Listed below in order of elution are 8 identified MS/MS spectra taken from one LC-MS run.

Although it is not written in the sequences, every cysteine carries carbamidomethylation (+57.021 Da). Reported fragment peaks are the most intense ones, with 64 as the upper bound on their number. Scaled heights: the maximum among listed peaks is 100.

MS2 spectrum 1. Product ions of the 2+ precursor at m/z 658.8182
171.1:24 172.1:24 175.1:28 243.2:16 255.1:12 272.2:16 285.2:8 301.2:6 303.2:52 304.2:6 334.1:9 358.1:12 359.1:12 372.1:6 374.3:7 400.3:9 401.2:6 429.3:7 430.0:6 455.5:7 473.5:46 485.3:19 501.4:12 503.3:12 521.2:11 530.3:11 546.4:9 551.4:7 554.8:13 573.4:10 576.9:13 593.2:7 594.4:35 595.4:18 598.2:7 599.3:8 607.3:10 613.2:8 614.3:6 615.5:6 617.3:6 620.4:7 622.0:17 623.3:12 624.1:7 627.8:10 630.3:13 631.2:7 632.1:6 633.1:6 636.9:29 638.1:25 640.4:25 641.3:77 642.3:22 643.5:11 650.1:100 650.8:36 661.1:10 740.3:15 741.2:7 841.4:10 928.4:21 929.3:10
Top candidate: GNAESTSNRQPR
Match probability: 95%
Mods: none; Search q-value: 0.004; Protein: SPARC-related modular calcium-binding protein 2 (Smoc2, Q3TVR8); Protein positions: 432-443; Observed mass: 1315.622 Da
Peaks accounted for:
171.1 24 n/a
172.1 24 n/a
175.1 28 y1
243.2 16 b3
255.1 12 y2-NH3
272.2 16 y2
285.2 8 n/a
301.2 6 n/a
303.2 52 n/a
304.2 6 n/a
334.1 9 n/a
358.1 12 n/a
359.1 12 n/a
372.1 6 b4
374.3 7 n/a
400.3 9 y3
401.2 6 n/a
429.3 7 n/a
430.0 6 y7²⁺
455.5 7 n/a
473.5 46 y8²⁺
485.3 19 n/a
501.4 12 n/a
503.3 12 n/a
521.2 11 n/a
530.3 11 n/a
546.4 9 n/a
551.4 7 n/a
554.8 13 n/a
573.4 10 y10²⁺
576.9 13 n/a
593.2 7 n/a
594.4 35 n/a
595.4 18 n/a
598.2 7 n/a
599.3 8 n/a
607.3 10 n/a
613.2 8 n/a
614.3 6 n/a
615.5 6 n/a
617.3 6 n/a
620.4 7 n/a
622.0 17 n/a
623.3 12 n/a
624.1 7 n/a
627.8 10 n/a
630.3 13 b7-NH3 or y11²⁺
631.2 7 n/a
632.1 6 n/a
633.1 6 n/a
636.9 29 n/a
638.1 25 n/a
640.4 25 n/a
641.3 77 n/a
642.3 22 n/a
643.5 11 n/a
650.1 100 precursor-H2O²⁺
650.8 36 n/a
661.1 10 n/a
740.3 15 n/a
741.2 7 n/a
841.4 10 y7-NH3
928.4 21 n/a
929.3 10 n/a

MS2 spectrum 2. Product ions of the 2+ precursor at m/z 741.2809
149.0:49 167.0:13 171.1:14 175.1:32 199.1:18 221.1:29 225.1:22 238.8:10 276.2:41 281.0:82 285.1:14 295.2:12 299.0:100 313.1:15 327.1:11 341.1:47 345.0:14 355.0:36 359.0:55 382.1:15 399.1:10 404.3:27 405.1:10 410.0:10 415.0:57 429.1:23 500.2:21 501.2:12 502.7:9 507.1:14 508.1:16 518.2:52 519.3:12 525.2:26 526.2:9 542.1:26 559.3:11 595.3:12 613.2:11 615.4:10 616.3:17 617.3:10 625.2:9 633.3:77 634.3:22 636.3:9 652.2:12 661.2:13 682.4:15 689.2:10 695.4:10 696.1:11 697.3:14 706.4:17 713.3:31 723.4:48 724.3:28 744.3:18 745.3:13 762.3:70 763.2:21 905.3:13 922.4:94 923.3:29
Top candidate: ESNNDCEDNQTR
Match probability: 99%
Mods: only the fixed ones; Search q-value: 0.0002; Protein: ATP-dependent RNA helicase DDX4 (Ddx4, Q61496); Protein positions: 87-98; Observed mass: 1480.547 Da
Peaks accounted for:
149.0 49 n/a
167.0 13 n/a
171.1 14 n/a
175.1 32 y1
199.1 18 b2-H2O
221.1 29 n/a
225.1 22 n/a
238.8 10 n/a
276.2 41 y2
281.0 82 n/a
285.1 14 n/a
295.2 12 n/a
299.0 100 n/a
313.1 15 b3-H2O
327.1 11 n/a
341.1 47 n/a
345.0 14 n/a
355.0 36 n/a
359.0 55 n/a
382.1 15 n/a
399.1 10 n/a
404.3 27 y3
405.1 10 n/a
410.0 10 n/a
415.0 57 n/a
429.1 23 n/a
500.2 21 y4-H2O
501.2 12 n/a
502.7 9 n/a
507.1 14 n/a
508.1 16 n/a
518.2 52 y4
519.3 12 y4+i
525.2 26 n/a
526.2 9 n/a
542.1 26 b5-H2O
559.3 11 n/a
595.3 12 n/a
613.2 11 n/a
615.4 10 n/a
616.3 17 y5-NH3
617.3 10 n/a
625.2 9 n/a
633.3 77 y5
634.3 22 y5+i
636.3 9 n/a
652.2 12 n/a
661.2 13 n/a
682.4 15 n/a
689.2 10 n/a
695.4 10 n/a
696.1 11 n/a
697.3 14 n/a
706.4 17 n/a
713.3 31 n/a
723.4 48 n/a
724.3 28 n/a
744.3 18 y6-H2O
745.3 13 n/a
762.3 70 y6
763.2 21 y6+i
905.3 13 y7-NH3
922.4 94 y7
923.3 29 y7+i

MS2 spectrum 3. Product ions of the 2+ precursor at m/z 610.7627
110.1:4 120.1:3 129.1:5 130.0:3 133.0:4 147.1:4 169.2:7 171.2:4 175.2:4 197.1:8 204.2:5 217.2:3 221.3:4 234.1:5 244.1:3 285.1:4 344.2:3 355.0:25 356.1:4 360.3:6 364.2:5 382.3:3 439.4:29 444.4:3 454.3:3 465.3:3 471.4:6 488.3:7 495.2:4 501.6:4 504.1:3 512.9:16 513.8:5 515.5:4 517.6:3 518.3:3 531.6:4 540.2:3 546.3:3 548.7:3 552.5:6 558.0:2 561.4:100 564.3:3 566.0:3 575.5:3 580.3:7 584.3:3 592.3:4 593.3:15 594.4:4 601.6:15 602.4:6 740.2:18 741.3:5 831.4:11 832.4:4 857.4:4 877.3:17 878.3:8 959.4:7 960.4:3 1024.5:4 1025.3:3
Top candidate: VPFHCSECGK
Match probability: 99%
Mods: only the fixed ones; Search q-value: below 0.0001; Protein: Flt3-interacting zinc finger protein 1 (Fiz1, Q9WTJ4); Protein positions: 27-36; Observed mass: 1219.511 Da
Peaks accounted for:
110.1 4 Imm-H
120.1 3 Imm-F
129.1 5 y1-H2O
130.0 3 n/a
133.0 4 n/a
147.1 4 y1
169.2 7 a2
171.2 4 n/a
175.2 4 n/a
197.1 8 b2
204.2 5 y2
217.2 3 n/a
221.3 4 n/a
234.1 5 n/a
244.1 3 n/a
285.1 4 n/a
344.2 3 b3
355.0 25 n/a
356.1 4 n/a
360.3 6 n/a
364.2 5 y3
382.3 3 n/a
439.4 29 y7²⁺
444.4 3 n/a
454.3 3 n/a
465.3 3 n/a
471.4 6 n/a
488.3 7 n/a
495.2 4 n/a
501.6 4 n/a
504.1 3 n/a
512.9 16 y8²⁺
513.8 5 n/a
515.5 4 n/a
517.6 3 n/a
518.3 3 n/a
531.6 4 n/a
540.2 3 n/a
546.3 3 n/a
548.7 3 n/a
552.5 6 n/a
558.0 2 n/a
561.4 100 y9²⁺
564.3 3 n/a
566.0 3 n/a
575.5 3 n/a
580.3 7 y5
584.3 3 n/a
592.3 4 n/a
593.3 15 n/a
594.4 4 n/a
601.6 15 precursor-H2O²⁺
602.4 6 n/a
740.2 18 y6
741.3 5 y6+i
831.4 11 n/a
832.4 4 n/a
857.4 4 b7
877.3 17 y7
878.3 8 y7+i
959.4 7 n/a
960.4 3 n/a
1024.5 4 y8
1025.3 3 n/a

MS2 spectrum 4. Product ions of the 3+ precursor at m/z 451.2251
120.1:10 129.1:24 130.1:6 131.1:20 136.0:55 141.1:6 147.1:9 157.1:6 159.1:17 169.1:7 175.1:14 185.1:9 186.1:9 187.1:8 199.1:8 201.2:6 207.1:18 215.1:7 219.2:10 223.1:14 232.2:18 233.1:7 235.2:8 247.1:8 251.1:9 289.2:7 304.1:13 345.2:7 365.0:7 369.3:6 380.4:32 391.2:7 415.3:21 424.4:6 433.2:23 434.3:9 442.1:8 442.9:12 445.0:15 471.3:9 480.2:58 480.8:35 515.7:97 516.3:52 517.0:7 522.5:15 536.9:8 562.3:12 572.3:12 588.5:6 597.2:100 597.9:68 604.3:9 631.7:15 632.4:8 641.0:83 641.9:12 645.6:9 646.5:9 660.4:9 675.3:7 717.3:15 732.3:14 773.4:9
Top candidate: ASYAAEERIEGR
Match probability: 98%
Mods: none; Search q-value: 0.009; Protein: Vacuolar protein sorting-associated protein 16 homolog (Vps16, Q920Q4); Protein positions: 636-647; Observed mass: 1350.653 Da
Peaks accounted for:
120.1 10 n/a
129.1 24 n/a
130.1 6 n/a
131.1 20 a2
136.0 55 Imm-Y
141.1 6 b2-H2O
147.1 9 n/a
157.1 6 y1-H2O
159.1 17 b2
169.1 7 n/a
175.1 14 y1
185.1 9 n/a
186.1 9 n/a
187.1 8 n/a
199.1 8 n/a
201.2 6 n/a
207.1 18 n/a
215.1 7 y2-NH3
219.2 10 n/a
223.1 14 n/a
232.2 18 y2
233.1 7 n/a
235.2 8 n/a
247.1 8 n/a
251.1 9 n/a
289.2 7 n/a
304.1 13 b3-H2O
345.2 7 n/a
365.0 7 n/a
369.3 6 n/a
380.4 32 y6²⁺
391.2 7 n/a
415.3 21 n/a
424.4 6 n/a
433.2 23 n/a
434.3 9 n/a
442.1 8 n/a
442.9 12 n/a
445.0 15 y7²⁺
471.3 9 n/a
480.2 58 y8²⁺
480.8 35 n/a
515.7 97 y9²⁺
516.3 52 n/a
517.0 7 n/a
522.5 15 n/a
536.9 8 n/a
562.3 12 n/a
572.3 12 n/a
588.5 6 n/a
597.2 100 y10²⁺
597.9 68 n/a
604.3 9 n/a
631.7 15 n/a
632.4 8 n/a
641.0 83 y11²⁺
641.9 12 n/a
645.6 9 n/a
646.5 9 n/a
660.4 9 n/a
675.3 7 n/a
717.3 15 n/a
732.3 14 n/a
773.4 9 n/a

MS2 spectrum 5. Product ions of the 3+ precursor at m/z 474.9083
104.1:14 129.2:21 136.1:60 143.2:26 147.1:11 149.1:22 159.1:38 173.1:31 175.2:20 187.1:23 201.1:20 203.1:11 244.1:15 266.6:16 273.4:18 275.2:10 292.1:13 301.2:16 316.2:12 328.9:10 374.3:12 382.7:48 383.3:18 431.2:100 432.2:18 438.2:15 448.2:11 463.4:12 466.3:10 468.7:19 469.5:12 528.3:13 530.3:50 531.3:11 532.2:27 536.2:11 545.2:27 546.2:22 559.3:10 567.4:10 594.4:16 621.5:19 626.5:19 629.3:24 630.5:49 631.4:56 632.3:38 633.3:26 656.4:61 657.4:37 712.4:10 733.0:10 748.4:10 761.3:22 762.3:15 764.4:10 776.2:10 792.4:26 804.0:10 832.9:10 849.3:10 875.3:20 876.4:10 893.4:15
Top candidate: YPRDPYTVGQAR
Match probability: 99%
Mods: none; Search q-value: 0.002; Protein: Peroxidasin homolog (Pxdn, Q3UQ28); Protein positions: 660-671; Observed mass: 1421.703 Da
Peaks accounted for:
104.1 14 n/a
129.2 21 n/a
136.1 60 Imm-Y
143.2 26 n/a
147.1 11 n/a
149.1 22 n/a
159.1 38 n/a
173.1 31 n/a
175.2 20 y1
187.1 23 n/a
201.1 20 n/a
203.1 11 n/a
244.1 15 n/a
266.6 16 n/a
273.4 18 n/a
275.2 10 n/a
292.1 13 n/a
301.2 16 n/a
316.2 12 y6²⁺
328.9 10 n/a
374.3 12 y3
382.7 48 n/a
383.3 18 n/a
431.2 100 y4
432.2 18 y4+i
438.2 15 n/a
448.2 11 n/a
463.4 12 n/a
466.3 10 n/a
468.7 19 n/a
469.5 12 n/a
528.3 13 n/a
530.3 50 y5
531.3 11 y5+i
532.2 27 b4
536.2 11 n/a
545.2 27 n/a
546.2 22 n/a
559.3 10 n/a
567.4 10 n/a
594.4 16 n/a
621.5 19 n/a
626.5 19 n/a
629.3 24 b5
630.5 49 y11²⁺
631.4 56 y6
632.3 38 n/a
633.3 26 n/a
656.4 61 n/a
657.4 37 n/a
712.4 10 n/a
733.0 10 n/a
748.4 10 n/a
761.3 22 n/a
762.3 15 n/a
764.4 10 n/a
776.2 10 n/a
792.4 26 b6
804.0 10 n/a
832.9 10 n/a
849.3 10 n/a
875.3 20 b7-H2O
876.4 10 b7-H2O+i
893.4 15 b7

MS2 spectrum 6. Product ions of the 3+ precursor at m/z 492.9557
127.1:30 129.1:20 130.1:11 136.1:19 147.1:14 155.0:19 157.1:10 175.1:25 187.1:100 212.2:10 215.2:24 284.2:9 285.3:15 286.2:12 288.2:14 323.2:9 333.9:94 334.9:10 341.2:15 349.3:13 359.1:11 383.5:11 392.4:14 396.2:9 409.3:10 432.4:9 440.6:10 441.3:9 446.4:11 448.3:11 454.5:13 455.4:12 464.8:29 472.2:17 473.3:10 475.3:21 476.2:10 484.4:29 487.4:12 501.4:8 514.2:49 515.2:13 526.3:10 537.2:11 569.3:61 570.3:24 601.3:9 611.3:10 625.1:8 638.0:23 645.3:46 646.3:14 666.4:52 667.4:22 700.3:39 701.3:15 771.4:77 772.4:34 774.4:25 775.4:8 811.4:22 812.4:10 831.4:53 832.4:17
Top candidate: NDKDKPLPPLLAR
Match probability: 95%
Mods: none; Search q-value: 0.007; Protein: Chromodomain-helicase-DNA-binding protein 4 (Chd4, Q6PDQ2); Protein positions: 1387-1399; Observed mass: 1475.845 Da
Peaks accounted for:
127.1 30 n/a
129.1 20 n/a
130.1 11 n/a
136.1 19 n/a
147.1 14 n/a
155.0 19 n/a
157.1 10 y1-H2O
175.1 25 y1
187.1 100 n/a
212.2 10 n/a
215.2 24 n/a
284.2 9 n/a
285.3 15 y5²⁺
286.2 12 n/a
288.2 14 n/a
323.2 9 n/a
333.9 94 y6²⁺
334.9 10 n/a
341.2 15 n/a
349.3 13 n/a
359.1 11 y3
383.5 11 n/a
392.4 14 n/a
396.2 9 n/a
409.3 10 n/a
432.4 9 n/a
440.6 10 n/a
441.3 9 n/a
446.4 11 n/a
448.3 11 n/a
454.5 13 n/a
455.4 12 n/a
464.8 29 n/a
472.2 17 y4
473.3 10 n/a
475.3 21 n/a
476.2 10 n/a
484.4 29 n/a
487.4 12 n/a
501.4 8 n/a
514.2 49 n/a
515.2 13 n/a
526.3 10 n/a
537.2 11 n/a
569.3 61 y5
570.3 24 y5+i
601.3 9 b5
611.3 10 n/a
625.1 8 n/a
638.0 23 n/a
645.3 46 n/a
646.3 14 n/a
666.4 52 y6
667.4 22 y6+i
700.3 39 n/a
701.3 15 n/a
771.4 77 n/a
772.4 34 n/a
774.4 25 n/a
775.4 8 n/a
811.4 22 b7
812.4 10 b7+i
831.4 53 n/a
832.4 17 n/a

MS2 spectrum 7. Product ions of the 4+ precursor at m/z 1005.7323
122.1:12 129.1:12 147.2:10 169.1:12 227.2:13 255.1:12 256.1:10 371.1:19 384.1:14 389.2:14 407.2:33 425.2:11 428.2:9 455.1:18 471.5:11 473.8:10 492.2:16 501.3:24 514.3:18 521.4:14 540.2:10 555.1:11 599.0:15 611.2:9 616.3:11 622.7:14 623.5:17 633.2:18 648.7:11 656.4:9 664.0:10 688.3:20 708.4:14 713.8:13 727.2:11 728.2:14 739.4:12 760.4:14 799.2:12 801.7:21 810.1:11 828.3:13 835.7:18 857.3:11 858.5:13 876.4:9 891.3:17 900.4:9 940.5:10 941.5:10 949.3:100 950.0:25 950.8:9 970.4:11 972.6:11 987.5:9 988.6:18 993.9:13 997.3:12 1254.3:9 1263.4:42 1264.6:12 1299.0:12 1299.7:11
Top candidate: VNTKAPETEAPASQAGTDEPEPEGTAVQVQENQDTRPK
Match probability: 90%
Mods: none; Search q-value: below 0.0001; Protein: Melanoma-associated antigen D1 (Maged2, Q9ER67); Protein positions: 134-171; Observed mass: 4018.900 Da
Peaks accounted for:
122.1 12 n/a
129.1 12 y1-H2O
147.2 10 y1
169.1 12 n/a
227.2 13 y2-NH3
255.1 12 n/a
256.1 10 n/a
371.1 19 n/a
384.1 14 n/a
389.2 14 n/a
407.2 33 n/a
425.2 11 b4-H2O
428.2 9 n/a
455.1 18 n/a
471.5 11 n/a
473.8 10 n/a
492.2 16 n/a
501.3 24 y4
514.3 18 b5
521.4 14 b10²⁺
540.2 10 n/a
555.1 11 n/a
599.0 15 n/a
611.2 9 b6
616.3 11 y5
622.7 14 n/a
623.5 17 n/a
633.2 18 n/a
648.7 11 n/a
656.4 9 n/a
664.0 10 n/a
688.3 20 n/a
708.4 14 n/a
713.8 13 n/a
727.2 11 n/a
728.2 14 n/a
739.4 12 n/a
760.4 14 n/a
799.2 12 n/a
801.7 21 n/a
810.1 11 n/a
828.3 13 n/a
835.7 18 n/a
857.3 11 n/a
858.5 13 y7
876.4 9 n/a
891.3 17 n/a
900.4 9 y16²⁺
940.5 10 n/a
941.5 10 n/a
949.3 100 b19²⁺ or y17²⁺
950.0 25 n/a
950.8 9 n/a
970.4 11 b9 or y8-NH3
972.6 11 n/a
987.5 9 y8
988.6 18 n/a
993.9 13 y28³⁺
997.3 12 n/a
1254.3 9 n/a
1263.4 42 y23²⁺
1264.6 12 n/a
1299.0 12 y24²⁺
1299.7 11 n/a

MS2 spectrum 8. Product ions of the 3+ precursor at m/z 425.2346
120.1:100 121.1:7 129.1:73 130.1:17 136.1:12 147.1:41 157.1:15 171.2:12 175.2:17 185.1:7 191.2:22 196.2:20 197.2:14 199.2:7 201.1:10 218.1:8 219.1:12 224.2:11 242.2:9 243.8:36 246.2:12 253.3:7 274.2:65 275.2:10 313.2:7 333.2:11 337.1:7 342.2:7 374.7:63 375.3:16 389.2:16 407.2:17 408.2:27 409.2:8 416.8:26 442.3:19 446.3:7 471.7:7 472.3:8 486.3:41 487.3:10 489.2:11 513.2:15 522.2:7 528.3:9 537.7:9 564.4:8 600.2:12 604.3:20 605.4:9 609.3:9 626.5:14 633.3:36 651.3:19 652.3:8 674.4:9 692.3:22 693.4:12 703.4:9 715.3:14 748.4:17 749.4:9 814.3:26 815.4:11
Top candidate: FALKVDNPDVR
Match probability: 99%
Mods: none; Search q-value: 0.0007; Protein: Hepatoma-derived growth factor-related protein 2 (Hdgfl2, Q3UMU9); Protein positions: 480-490; Observed mass: 1272.682 Da
Peaks accounted for:
120.1 100 Imm-F
121.1 7 n/a
129.1 73 n/a
130.1 17 n/a
136.1 12 n/a
147.1 41 n/a
157.1 15 y1-H2O
171.2 12 n/a
175.2 17 y1
185.1 7 n/a
191.2 22 a2
196.2 20 n/a
197.2 14 n/a
199.2 7 n/a
201.1 10 b2-H2O
218.1 8 n/a
219.1 12 b2
224.2 11 n/a
242.2 9 n/a
243.8 36 y4²⁺
246.2 12 n/a
253.3 7 n/a
274.2 65 y2
275.2 10 n/a
313.2 7 n/a
333.2 11 n/a
337.1 7 n/a
342.2 7 n/a
374.7 63 n/a
375.3 16 n/a
389.2 16 y3
407.2 17 n/a
408.2 27 n/a
409.2 8 n/a
416.8 26 n/a
442.3 19 b4-H2O
446.3 7 n/a
471.7 7 y8²⁺
472.3 8 n/a
486.3 41 y4
487.3 10 y4+i
489.2 11 n/a
513.2 15 n/a
522.2 7 n/a
528.3 9 y9²⁺
537.7 9 n/a
564.4 8 n/a
600.2 12 y5
604.3 20 n/a
605.4 9 n/a
609.3 9 n/a
626.5 14 n/a
633.3 36 n/a
651.3 19 n/a
652.3 8 n/a
674.4 9 b6
692.3 22 n/a
693.4 12 n/a
703.4 9 n/a
715.3 14 y6
748.4 17 n/a
749.4 9 n/a
814.3 26 y7
815.4 11 y7+i

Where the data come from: The sample was obtained from Mus musculus. Sample conditions: material: foetal testis; time: embryonic day 16.5; genotype: wild type; treatment: benzonase; extract: anti-HA immunoprecipitation. The digesting enzyme was trypsin. Fragment spectra were generated by HCD and measured on Orbitrap Fusion Lumos. Fragments were measured at unit resolution, so match them within 0.5 m/z.